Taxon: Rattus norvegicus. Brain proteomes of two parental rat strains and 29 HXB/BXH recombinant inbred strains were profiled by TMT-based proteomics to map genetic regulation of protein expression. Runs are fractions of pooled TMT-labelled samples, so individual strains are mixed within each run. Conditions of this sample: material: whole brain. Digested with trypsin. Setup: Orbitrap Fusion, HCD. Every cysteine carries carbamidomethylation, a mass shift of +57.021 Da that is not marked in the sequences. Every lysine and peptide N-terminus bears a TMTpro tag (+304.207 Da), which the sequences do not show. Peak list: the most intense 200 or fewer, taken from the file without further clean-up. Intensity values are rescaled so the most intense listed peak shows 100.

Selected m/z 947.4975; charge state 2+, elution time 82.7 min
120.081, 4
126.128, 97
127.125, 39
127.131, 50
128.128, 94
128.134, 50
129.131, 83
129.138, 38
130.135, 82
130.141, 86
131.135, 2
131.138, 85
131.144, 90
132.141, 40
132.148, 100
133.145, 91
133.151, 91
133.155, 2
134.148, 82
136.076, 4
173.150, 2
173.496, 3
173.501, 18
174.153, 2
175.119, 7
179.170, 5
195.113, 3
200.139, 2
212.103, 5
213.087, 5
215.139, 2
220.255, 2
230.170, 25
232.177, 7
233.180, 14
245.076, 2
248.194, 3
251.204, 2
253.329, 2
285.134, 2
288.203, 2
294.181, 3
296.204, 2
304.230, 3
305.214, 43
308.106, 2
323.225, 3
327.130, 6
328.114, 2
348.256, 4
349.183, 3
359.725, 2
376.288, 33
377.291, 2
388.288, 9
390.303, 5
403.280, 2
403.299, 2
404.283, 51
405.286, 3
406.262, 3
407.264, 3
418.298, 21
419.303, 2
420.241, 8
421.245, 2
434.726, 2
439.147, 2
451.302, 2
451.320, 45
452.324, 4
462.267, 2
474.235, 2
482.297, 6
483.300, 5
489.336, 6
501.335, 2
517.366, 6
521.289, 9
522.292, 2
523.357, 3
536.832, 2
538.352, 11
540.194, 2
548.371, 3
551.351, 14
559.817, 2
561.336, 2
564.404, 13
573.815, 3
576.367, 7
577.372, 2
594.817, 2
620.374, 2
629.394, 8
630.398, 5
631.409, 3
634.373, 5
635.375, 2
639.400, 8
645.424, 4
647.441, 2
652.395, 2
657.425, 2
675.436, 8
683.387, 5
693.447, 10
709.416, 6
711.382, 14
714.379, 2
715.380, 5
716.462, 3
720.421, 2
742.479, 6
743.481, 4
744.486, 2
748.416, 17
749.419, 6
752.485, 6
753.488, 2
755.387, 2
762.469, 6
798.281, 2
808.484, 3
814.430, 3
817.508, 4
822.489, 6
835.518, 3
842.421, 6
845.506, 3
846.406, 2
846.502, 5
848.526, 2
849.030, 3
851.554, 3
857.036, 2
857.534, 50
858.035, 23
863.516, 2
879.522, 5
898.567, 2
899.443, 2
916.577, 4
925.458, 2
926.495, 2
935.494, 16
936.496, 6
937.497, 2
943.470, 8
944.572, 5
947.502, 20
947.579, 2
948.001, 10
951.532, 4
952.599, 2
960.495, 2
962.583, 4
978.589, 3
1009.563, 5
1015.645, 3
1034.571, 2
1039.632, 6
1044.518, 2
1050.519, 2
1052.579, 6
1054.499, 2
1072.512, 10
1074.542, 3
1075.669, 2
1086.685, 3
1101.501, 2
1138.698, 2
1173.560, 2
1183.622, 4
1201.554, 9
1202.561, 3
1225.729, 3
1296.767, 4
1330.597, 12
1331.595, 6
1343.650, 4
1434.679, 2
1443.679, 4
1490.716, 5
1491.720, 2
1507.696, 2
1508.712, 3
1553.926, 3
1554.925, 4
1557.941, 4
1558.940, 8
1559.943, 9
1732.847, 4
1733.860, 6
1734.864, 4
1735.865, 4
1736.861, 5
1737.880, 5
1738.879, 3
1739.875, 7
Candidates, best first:
  VFCMTEEELK (99%)
Modifications: only the fixed ones | Chemical formula: C71[13C]14H138N14[15N]4O25S2 | Calculated mass: 1892.9873 Da | Mass error: -3.6 ppm | Explained intensity: 71% | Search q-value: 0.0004 | Protein's organism: Rattus norvegicus | Observed mass: 1892.980 Da | Order taken from the database: none
Peak identities:
- 120.081: immonium F
- 126.128: reporter ion
- 127.125: reporter ion
- 127.131: reporter ion
- 128.128: reporter ion
- 128.134: reporter ion
- 129.131: reporter ion
- 129.138: reporter ion
- 130.135: reporter ion
- 130.141: reporter ion
- 131.135: reporter ion
- 131.138: reporter ion
- 131.144: reporter ion
- 132.141: reporter ion
- 132.148: reporter ion
- 133.145: reporter ion
- 133.151: reporter ion
- 133.155: reporter ion
- 134.148: reporter ion
- 305.214: whole tag
- 376.288: a1
- 377.291: a1 isotope
- 404.283: b1
- 405.286: b1 isotope
- 439.147: int. FCM
- 451.320: y1
- 452.324: y1 isotope
- 523.357: a2
- 540.194: int. FCMT
- 551.351: b2
- 564.404: y2
- 675.436: y3-H2O
- 683.387: a3
- 693.447: y3
- 711.382: b3
- 814.430: a4
- 822.489: y4
- 842.421: b4
- 925.458: b5-H2O
- 943.470: b5
- 947.502: precursor++
- 948.001: precursor++ isotope
- 951.532: y5
- 1034.571: y6-H2O
- 1044.518: a6
- 1052.579: y6
- 1054.499: b6-H2O
- 1072.512: b6
- 1173.560: a7
- 1183.622: y7
- 1201.554: b7
- 1202.561: b7 isotope
- 1330.597: b8
- 1331.595: b8 isotope
- 1343.650: y8
- 1443.679: b9
- 1490.716: y9
- 1491.720: y9 isotope
Probably mixed in: LVNSQYHFTDEYLECVSK, 3+, precursor 947.49. Ions: b2 517.366, y2 538.352, b3 631.409, b5 846.502, y5 926.495, b6 1009.563